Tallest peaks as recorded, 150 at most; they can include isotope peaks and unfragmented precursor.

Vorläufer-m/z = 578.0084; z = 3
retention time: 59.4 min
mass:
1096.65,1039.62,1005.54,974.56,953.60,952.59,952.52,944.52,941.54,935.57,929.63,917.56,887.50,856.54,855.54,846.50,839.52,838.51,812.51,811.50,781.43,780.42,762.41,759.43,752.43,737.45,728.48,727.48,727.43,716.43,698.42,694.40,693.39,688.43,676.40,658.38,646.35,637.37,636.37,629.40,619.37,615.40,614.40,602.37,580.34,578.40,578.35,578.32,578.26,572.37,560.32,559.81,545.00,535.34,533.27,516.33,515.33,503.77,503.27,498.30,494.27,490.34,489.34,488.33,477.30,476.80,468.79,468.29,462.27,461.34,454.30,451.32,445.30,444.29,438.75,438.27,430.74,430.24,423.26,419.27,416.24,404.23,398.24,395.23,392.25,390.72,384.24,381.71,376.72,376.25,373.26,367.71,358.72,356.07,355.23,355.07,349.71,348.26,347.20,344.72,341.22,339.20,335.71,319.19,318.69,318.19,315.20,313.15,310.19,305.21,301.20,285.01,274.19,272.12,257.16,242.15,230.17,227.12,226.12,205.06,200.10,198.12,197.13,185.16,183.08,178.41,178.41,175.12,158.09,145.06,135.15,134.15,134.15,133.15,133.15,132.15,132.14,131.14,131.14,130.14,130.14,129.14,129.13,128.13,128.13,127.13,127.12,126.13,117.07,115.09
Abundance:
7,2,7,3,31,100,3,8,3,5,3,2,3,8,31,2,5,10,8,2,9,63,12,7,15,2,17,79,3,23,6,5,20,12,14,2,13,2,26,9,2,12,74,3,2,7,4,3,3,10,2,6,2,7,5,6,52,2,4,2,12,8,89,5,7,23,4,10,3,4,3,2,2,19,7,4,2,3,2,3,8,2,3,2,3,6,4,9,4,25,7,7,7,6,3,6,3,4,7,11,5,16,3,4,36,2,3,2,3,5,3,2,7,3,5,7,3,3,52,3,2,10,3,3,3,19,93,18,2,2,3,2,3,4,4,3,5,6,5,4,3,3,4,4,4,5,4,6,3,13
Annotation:
| m/z | ion |
|---|---|
| 175.12 | y(1) +R |
| 274.19 | y(2) +V |
| 373.26 | y(3) +V |
| 444.29 | y(4) +A |
| 515.33 | y(5) +A |
| 614.40 | y(6) +V |
| 727.48 | y(7) +L |
| 855.54 | y(8) +Q |
| 952.59 | y(9) +P |
| 476.80 | y(9)^2+ |
| 1039.62 | y(10) +S |
| 1096.65 | y(11) +G |
| 376.25 | b(1) +[+304.2071]-A |
| 489.34 | b(2) +L |
| 636.37 | b(3) +M[+15.9949] |
| 693.39 | b(4) +G |
| 780.42 | b(5) +S |
| 1005.54 | b(7) +PQ |
| 158.09 | y(1)-NH3 |
| 257.16 | y(2)-NH3 |
| 498.30 | y(5)-NH3 |
| 838.51 | y(8)-NH3 |
| 935.57 | y(9)-NH3 |
| 468.29 | y(9)-NH3^2+ |
| 572.37 | b(3)-CH4SO |
| 629.40 | b(4)-CH4SO |
| 716.43 | b(5)-CH4SO |
| 762.41 | b(5)-H2O |
| 941.54 | b(7)-CH4SO |
| 348.26 | a(1) |
| 461.34 | a(2) |
| 752.43 | a(5) |
| 117.07 | int. GS-CO |
| 145.06 | int. GS |
| 198.12 | int. PQ-CO |
| 205.06 | int. M[+15.9949]G |
| 226.12 | int. PQ |
| 242.15 | int. QL |
| 313.15 | int. SPQ |
| 339.20 | int. PQL |
| 341.22 | int. QLV |
| 355.23 | int. LVAA |
| 438.27 | int. PQLV |
| 580.34 | int. PQLVAA |
| 305.21 | whole tag |
| 126.13 | reporter ion |
| 127.12 | reporter ion |
| 127.13 | reporter ion |
| 128.13 | reporter ion |
| 128.13 | reporter ion |
| 129.13 | reporter ion |
| 129.14 | reporter ion |
| 130.14 | reporter ion |
| 130.14 | reporter ion |
| 131.14 | reporter ion |
| 131.14 | reporter ion |
| 132.14 | reporter ion |
| 132.15 | reporter ion |
| 133.15 | reporter ion |
| 133.15 | reporter ion |
| 134.15 | reporter ion |
| 134.15 | reporter ion |
| 135.15 | reporter ion |
| 227.12 | int. PQ M+1 |
| 445.30 | y(4) M+1 |
| 468.79 | y(9)-NH3^2+ M+1 |
| 477.30 | y(9)^2+ M+1 |
| 490.34 | b(2) M+1 |
| 516.33 | y(5) M+1 |
| 615.40 | y(6) M+1 |
| 637.37 | b(3) M+1 |
| 694.40 | b(4) M+1 |
| 728.48 | y(7) M+1 |
| 781.43 | b(5) M+1 |
| 839.52 | y(8)-NH3 M+1 |
| 856.54 | y(8) M+1 |
| 953.60 | y(9) M+1 |
Sequence: [+304.2071]-ALM[+15.9949]GSPQLVAAVVR, probability 0.99
Modified residues: a TMTpro tag on the N-terminus and oxidation on M3 | Error: -0.2 ppm | Backbone bonds with an ion: 13 of 13 | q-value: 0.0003 | Observed mass: 1731.003 Da | Stretches of unproven order: none

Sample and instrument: The sample analysed here came from Homo sapiens. Experimental condition: strain: HCT116; material: cell lysate; extract: soluble fraction after 48-58 °C heat gradient; multiplexed treatments: water control, O-acetyl-ADP-ribose, ADP-ribose, nicotinamide, NAD, AMP (1 mM each). The peptides come from proteins digested with trypsin. MS2 spectra: HCD, acquired on Orbitrap Fusion Lumos.